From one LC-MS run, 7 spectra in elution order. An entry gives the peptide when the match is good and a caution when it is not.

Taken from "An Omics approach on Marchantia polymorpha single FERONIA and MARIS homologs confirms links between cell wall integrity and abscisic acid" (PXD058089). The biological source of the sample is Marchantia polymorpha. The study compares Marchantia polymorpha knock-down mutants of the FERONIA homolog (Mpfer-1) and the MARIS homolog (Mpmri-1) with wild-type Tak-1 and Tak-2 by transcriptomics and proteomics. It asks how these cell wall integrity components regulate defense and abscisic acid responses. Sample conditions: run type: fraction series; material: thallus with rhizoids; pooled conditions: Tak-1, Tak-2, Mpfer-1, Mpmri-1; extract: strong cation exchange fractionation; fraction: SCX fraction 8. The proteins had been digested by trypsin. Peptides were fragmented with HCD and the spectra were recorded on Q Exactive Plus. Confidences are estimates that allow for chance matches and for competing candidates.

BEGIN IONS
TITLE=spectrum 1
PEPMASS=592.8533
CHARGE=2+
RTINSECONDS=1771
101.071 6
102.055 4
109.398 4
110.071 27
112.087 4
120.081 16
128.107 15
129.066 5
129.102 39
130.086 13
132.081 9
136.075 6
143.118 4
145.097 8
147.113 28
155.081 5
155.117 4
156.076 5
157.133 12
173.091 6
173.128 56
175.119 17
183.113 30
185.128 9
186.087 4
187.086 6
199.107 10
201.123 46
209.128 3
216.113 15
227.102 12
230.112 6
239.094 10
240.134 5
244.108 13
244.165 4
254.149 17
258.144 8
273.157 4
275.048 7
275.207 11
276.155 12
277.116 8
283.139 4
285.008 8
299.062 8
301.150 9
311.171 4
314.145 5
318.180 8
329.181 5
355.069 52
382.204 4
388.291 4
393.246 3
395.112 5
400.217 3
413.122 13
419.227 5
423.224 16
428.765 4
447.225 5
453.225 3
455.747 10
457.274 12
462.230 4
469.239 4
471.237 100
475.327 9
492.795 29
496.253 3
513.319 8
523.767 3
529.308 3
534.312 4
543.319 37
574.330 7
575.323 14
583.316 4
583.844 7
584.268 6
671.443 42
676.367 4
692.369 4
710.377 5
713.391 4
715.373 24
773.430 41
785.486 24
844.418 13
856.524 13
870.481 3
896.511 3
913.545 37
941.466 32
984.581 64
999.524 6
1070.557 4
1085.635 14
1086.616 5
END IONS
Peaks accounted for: 147.113 is y1 | 275.207 is y2 | 388.291 is y3 | 475.327 is y4 | 671.443 is y6 | 785.486 is y7 | 393.246 is y7^2+ | 856.524 is y8 | 428.765 is y8^2+ | 913.545 is y9 | 457.274 is y9^2+ | 984.581 is y10 | 492.795 is y10^2+ | 1085.635 is y11 | 543.319 is y11^2+ | 201.123 is b2 | 329.181 is b4 | 400.217 is b5 | 710.377 is b8 | 129.102 is y1-H2O | 130.086 is y1-NH3 | 896.511 is y9-NH3 | 534.312 is y11-H2O^2+ | 183.113 is b2-H2O | 254.149 is b3-H2O | 311.171 is b4-H2O | 382.204 is b5-H2O | 496.253 is b6-H2O | 692.369 is b8-H2O | 173.128 is a2 | 244.165 is a3 | 583.844 is prec-H2O^2+ | 101.071 is int AG-CO | 129.066 is int AG | 145.097 is int TA-CO | 155.081 is int TA-H2O | 173.091 is int TA | 186.087 is int AN | 230.112 is int TAG | 283.139 is int ANP | 301.150 is int TAGA | 314.145 is int AGAN
Proposed peptide: VTAGANPVSIKK
Probability: 99%
Share of listed intensity explained: 49%

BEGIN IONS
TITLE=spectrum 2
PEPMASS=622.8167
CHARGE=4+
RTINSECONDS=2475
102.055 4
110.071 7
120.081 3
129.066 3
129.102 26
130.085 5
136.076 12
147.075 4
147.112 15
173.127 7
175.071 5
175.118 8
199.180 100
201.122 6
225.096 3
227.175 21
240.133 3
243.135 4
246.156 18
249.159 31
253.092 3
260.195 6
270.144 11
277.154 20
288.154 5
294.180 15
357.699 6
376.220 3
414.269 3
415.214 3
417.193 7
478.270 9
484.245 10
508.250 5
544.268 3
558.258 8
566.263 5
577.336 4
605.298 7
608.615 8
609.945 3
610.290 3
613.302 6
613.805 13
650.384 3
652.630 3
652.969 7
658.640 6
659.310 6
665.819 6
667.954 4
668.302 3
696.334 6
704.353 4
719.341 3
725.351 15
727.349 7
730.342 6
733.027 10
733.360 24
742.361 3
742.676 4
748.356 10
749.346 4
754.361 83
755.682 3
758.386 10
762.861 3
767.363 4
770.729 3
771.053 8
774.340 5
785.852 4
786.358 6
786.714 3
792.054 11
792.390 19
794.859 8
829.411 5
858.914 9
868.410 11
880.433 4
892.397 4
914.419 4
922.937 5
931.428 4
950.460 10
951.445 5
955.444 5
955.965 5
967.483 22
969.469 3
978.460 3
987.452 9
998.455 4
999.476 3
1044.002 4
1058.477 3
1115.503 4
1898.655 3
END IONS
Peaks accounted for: 147.112 is y1 | 260.195 is y2 | 478.270 is y4 | 577.336 is y5 | 357.699 is y6^2+ | 829.411 is y7 | 415.214 is y7^2+ | 1058.477 is y9 | 1115.503 is y10 | 558.258 is y10^2+ | 665.819 is y12^2+ | 730.342 is y13^2+ | 794.859 is y14^2+ | 858.914 is y15^2+ | 922.937 is y16^2+ | 987.452 is y17^2+ | 658.640 is y17^3+ | 1044.002 is y18^2+ | 696.334 is y18^3+ | 725.351 is y19^3+ | 754.361 is y20^3+ | 792.054 is y21^3+ | 227.175 is b2 | 955.965 is b17^2+ | 129.102 is y1-H2O | 130.085 is y1-NH3 | 414.269 is y4-CH4SO | 613.302 is y11-H2O^2+ | 762.861 is y14-CH4SO^2+ | 785.852 is y14-H2O^2+ | 786.358 is y14-NH3^2+ | 914.419 is y16-NH3^2+ | 978.460 is y17-H2O^2+ | 613.805 is b11-H2O^2+ | 199.180 is a2 | 147.075 is int SS-CO | 173.127 is int IS-CO | 175.071 is int SS | 201.122 is int IS | 225.096 is int DH-CO | 243.135 is int IE | 253.092 is int DH | 270.144 is int ISS-H2O | 288.154 is int ISS | 417.193 is int SSIE | 102.055 is Imm-E | 110.071 is Imm-H | 792.390 is y21^3+ M+1
Proposed peptide: IISSIEQKEESKGNDDHVAM[+15.9949]IK picked at isotope +1
Probability: 99%
Share of listed intensity explained: 58%

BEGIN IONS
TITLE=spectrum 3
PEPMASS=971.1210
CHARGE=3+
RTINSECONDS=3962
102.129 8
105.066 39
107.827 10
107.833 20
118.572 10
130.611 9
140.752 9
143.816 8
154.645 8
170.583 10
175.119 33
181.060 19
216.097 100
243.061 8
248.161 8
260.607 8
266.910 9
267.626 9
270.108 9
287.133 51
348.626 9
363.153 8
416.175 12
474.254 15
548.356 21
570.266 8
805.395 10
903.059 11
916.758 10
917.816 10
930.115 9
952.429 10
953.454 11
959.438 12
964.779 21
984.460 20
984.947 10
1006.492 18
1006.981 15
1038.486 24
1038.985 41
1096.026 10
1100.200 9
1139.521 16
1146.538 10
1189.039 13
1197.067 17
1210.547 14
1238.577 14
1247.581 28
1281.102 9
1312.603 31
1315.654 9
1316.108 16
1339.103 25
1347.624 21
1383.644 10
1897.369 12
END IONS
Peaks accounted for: 175.119 is y1 | 1139.521 is y9 | 570.266 is y9^2+ | 1210.547 is y10 | 984.460 is y17^2+ | 216.097 is b2 | 287.133 is b3 | 416.175 is b4 | 1096.026 is y19-H2O^2+ | 270.108 is b3-NH3
Proposed peptide: SQAETGEIKGHYLN[+0.9840]ATAGTC[+57.0215]EEM[+15.9949]LKR
Probability: 70%
Competing matches: SQAETGEIKGHYLNATAGTC[+57.0215]EEM[+15.9949]LKR picked at isotope +1, 5%
Either deamidation, or the instrument picked a heavier isotope.

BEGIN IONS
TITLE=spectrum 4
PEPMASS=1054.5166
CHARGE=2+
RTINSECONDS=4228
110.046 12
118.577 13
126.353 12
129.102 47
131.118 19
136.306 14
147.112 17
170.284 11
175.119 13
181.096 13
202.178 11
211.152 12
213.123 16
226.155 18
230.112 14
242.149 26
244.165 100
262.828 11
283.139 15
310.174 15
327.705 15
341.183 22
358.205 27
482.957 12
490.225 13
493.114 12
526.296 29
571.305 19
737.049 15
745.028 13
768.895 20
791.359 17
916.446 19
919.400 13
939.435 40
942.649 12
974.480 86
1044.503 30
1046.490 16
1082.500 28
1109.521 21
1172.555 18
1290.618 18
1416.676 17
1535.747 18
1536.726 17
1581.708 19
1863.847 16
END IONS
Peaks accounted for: 147.112 is y1 | 244.165 is y2 | 358.205 is y3 | 526.296 is y5 | 916.446 is y8 | 1044.503 is y9 | 1172.555 is y10 | 1416.676 is y12 | 939.435 is y16^2+ | 1581.708 is b13 | 791.359 is b13^2+ | 1863.847 is b16 | 129.102 is y1-H2O | 226.155 is y2-H2O | 341.183 is y3-NH3 | 213.123 is b2-NH3 | 310.174 is b3-NH3 | 1046.490 is b9-NH3 | 242.149 is int LQ | 283.139 is int NPA
Proposed peptide: KTPNSYMLQQFENPANPK picked at isotope +1
Probability: 99%
Share of listed intensity explained: 52%

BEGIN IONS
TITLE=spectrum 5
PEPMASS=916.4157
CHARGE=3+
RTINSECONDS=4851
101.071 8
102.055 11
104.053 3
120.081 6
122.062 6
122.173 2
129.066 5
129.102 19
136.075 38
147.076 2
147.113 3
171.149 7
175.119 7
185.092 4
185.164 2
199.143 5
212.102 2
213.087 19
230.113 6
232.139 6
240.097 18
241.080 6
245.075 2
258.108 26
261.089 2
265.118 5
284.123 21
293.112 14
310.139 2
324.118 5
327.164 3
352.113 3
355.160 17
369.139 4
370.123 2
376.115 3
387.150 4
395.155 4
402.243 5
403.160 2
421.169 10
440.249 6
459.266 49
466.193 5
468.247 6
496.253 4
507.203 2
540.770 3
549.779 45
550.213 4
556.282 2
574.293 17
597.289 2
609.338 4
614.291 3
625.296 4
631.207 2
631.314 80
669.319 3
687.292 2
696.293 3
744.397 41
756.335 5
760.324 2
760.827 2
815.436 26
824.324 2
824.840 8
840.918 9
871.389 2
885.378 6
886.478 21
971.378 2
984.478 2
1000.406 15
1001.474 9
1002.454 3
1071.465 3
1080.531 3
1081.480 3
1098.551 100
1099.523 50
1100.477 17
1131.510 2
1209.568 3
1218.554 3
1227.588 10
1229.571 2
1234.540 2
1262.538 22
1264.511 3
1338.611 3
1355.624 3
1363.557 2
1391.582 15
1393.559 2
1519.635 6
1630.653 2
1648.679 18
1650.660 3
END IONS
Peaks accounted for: 175.119 is y1 | 232.139 is y2 | 402.243 is y4 | 459.266 is y5 | 574.293 is y6 | 631.314 is y7 | 744.397 is y8 | 815.436 is y9 | 886.478 is y10 | 1098.551 is y12 | 549.779 is y12^2+ | 1227.588 is y13 | 496.253 is b4 | 625.296 is b5 | 756.335 is b6 | 885.378 is b7 | 1000.406 is b8 | 1262.538 is b10 | 1391.582 is b11 | 696.293 is b11^2+ | 1519.635 is b12 | 760.324 is b12^2+ | 1648.679 is b13 | 824.840 is b13^2+ | 984.478 is y11-NH3 | 1080.531 is y12-H2O | 540.770 is y12-H2O^2+ | 669.319 is y14-H2O^2+ | 687.292 is b11-H2O^2+ | 1234.540 is a10 | 185.092 is int PD-CO | 213.087 is int PD | 230.113 is int EQ-CO | 240.097 is int EQ-H2O | 245.075 is int ED | 258.108 is int EQ | 261.089 is int EM | 265.118 is int YE-CO | 284.123 is int PDA | 293.112 is int YE | 355.160 is int QEP | 369.139 is int EQE-H2O | 376.115 is int MED | 387.150 is int EQE | 403.160 is int YEQ-H2O | 421.169 is int YEQ | 468.247 is int PDAAL | 550.213 is int YEQE | 101.071 is Imm-Q | 102.055 is Imm-E | 104.053 is Imm-M | 120.081 is Imm-F | 136.075 is Imm-Y | 760.827 is b12^2+ M+1
Proposed peptide: KFGYEMEDVYEQEPDAALGN[+0.9840]GGLGR picked at isotope +1
Probability: 90%
Share of listed intensity explained: 77%

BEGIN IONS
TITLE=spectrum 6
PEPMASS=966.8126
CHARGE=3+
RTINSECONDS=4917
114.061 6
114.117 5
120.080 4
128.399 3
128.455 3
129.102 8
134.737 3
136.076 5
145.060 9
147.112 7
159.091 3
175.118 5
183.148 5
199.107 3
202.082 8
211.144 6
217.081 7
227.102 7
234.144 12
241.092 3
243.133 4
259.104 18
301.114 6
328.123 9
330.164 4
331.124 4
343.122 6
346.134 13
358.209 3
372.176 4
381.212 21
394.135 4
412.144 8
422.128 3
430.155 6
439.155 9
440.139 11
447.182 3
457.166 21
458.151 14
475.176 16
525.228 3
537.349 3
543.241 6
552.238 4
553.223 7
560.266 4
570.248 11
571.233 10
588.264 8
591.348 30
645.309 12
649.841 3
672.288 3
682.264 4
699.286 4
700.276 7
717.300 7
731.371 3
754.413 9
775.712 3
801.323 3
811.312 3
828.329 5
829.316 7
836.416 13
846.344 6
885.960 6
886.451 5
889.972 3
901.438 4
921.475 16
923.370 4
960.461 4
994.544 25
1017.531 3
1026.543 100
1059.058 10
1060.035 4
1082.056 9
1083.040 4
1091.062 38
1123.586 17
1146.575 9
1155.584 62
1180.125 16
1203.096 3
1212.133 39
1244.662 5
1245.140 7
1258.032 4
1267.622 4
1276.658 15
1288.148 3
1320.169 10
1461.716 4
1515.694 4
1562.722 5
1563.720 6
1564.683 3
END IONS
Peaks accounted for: 147.112 is y1 | 234.144 is y2 | 381.212 is y3 | 591.348 is y5 | 754.413 is y6 | 901.438 is y7 | 836.416 is y14^2+ | 885.960 is y15^2+ | 921.475 is y16^2+ | 1026.543 is y18^2+ | 1091.062 is y19^2+ | 1155.584 is y20^2+ | 1212.133 is y21^2+ | 1276.658 is y22^2+ | 1320.169 is y23^2+ | 145.060 is b2 | 259.104 is b3 | 346.134 is b4 | 475.176 is b5 | 588.264 is b6 | 717.300 is b7 | 846.344 is b8 | 129.102 is y1-H2O | 994.544 is y18-CH4SO^2+ | 1017.531 is y18-H2O^2+ | 1059.058 is y19-CH4SO^2+ | 1082.056 is y19-H2O^2+ | 1123.586 is y20-CH4SO^2+ | 1146.575 is y20-H2O^2+ | 1180.125 is y21-CH4SO^2+ | 241.092 is b3-H2O | 328.123 is b4-H2O | 457.166 is b5-H2O | 458.151 is b5-NH3 | 570.248 is b6-H2O | 571.233 is b6-NH3 | 699.286 is b7-H2O | 700.276 is b7-NH3 | 828.329 is b8-H2O | 829.316 is b8-NH3 | 1461.716 is b14-H2O | 731.371 is b14-H2O^2+ | 447.182 is a5 | 560.266 is a6 | 183.148 is int PI-CO | 199.107 is int PT | 202.082 is int NS | 211.144 is int PI | 217.081 is int SE | 227.102 is int EP | 243.133 is int EL | 330.164 is int SEL | 331.124 is int NSE | 358.209 is int PIF | 372.176 is int ELE | 537.349 is int PIAVR | 120.080 is Imm-F | 136.076 is Imm-Y
Proposed peptide: SGNSELEEPIAVRPTSETVM[+15.9949]YPIFSK picked at isotope +1
Probability: 98%
Share of listed intensity explained: 79%

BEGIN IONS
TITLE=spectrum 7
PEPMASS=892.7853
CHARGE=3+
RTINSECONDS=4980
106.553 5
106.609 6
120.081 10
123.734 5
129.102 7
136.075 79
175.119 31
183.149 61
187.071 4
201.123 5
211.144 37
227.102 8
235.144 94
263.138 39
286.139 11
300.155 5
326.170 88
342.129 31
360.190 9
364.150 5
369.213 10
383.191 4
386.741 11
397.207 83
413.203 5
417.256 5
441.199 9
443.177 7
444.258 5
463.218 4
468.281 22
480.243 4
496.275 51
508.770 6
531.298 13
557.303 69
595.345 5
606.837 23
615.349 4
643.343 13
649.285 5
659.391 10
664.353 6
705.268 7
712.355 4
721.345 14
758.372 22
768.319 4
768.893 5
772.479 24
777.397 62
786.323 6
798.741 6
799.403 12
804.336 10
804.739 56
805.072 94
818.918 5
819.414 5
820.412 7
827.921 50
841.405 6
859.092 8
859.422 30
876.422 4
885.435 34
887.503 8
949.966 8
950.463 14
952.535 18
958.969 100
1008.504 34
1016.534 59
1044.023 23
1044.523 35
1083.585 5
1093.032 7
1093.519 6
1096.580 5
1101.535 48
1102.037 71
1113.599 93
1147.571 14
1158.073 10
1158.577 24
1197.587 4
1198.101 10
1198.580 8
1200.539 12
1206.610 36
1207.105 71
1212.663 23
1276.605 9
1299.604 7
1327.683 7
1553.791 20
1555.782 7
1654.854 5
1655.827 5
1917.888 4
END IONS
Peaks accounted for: 175.119 is y1 | 417.256 is y3 | 531.298 is y4 | 659.391 is y5 | 772.479 is y6 | 386.741 is y6^2+ | 887.503 is y7 | 444.258 is y7^2+ | 508.770 is y8^2+ | 1113.599 is y9 | 557.303 is y9^2+ | 1212.663 is y10 | 606.837 is y10^2+ | 1327.683 is y11 | 664.353 is y11^2+ | 1553.791 is y13 | 777.397 is y13^2+ | 827.921 is y14^2+ | 885.435 is y15^2+ | 958.969 is y16^2+ | 1008.504 is y17^2+ | 1044.023 is y18^2+ | 1101.535 is y19^2+ | 1158.073 is y20^2+ | 1206.610 is y21^2+ | 804.739 is y21^3+ | 859.092 is y22^3+ | 263.138 is b2 | 360.190 is b3 | 1096.580 is y9-NH3 | 768.893 is y13-NH3^2+ | 818.918 is y14-H2O^2+ | 819.414 is y14-NH3^2+ | 876.422 is y15-H2O^2+ | 949.966 is y16-H2O^2+ | 950.463 is y16-NH3^2+ | 1093.032 is y19-NH3^2+ | 1197.587 is y21-H2O^2+ | 1198.101 is y21-NH3^2+ | 235.144 is a2 | 183.149 is int PL-CO | 187.071 is int DA | 211.144 is int PL | 227.102 is int PE | 286.139 is int DAV | 300.155 is int LDA | 326.170 is int PLD | 342.129 is int PED | 364.150 is int FDT | 397.207 is int PLDA | 441.199 is int PEDV | 443.177 is int DTPE | 463.218 is int VFDT | 496.275 is int PLDAV | 643.343 is int PLDAVF | 120.081 is Imm-F | 136.075 is Imm-Y | 805.072 is y21^3+ M+1 | 859.422 is y22^3+ M+1 | 1044.523 is y18^2+ M+1 | 1102.037 is y19^2+ M+1 | 1158.577 is y20^2+ M+1 | 1207.105 is y21^2+ M+1
Proposed peptide: VYPLDAVFDTPEDVPEDIKNNKR picked at isotope +2
Probability: 99%
Share of listed intensity explained: 84%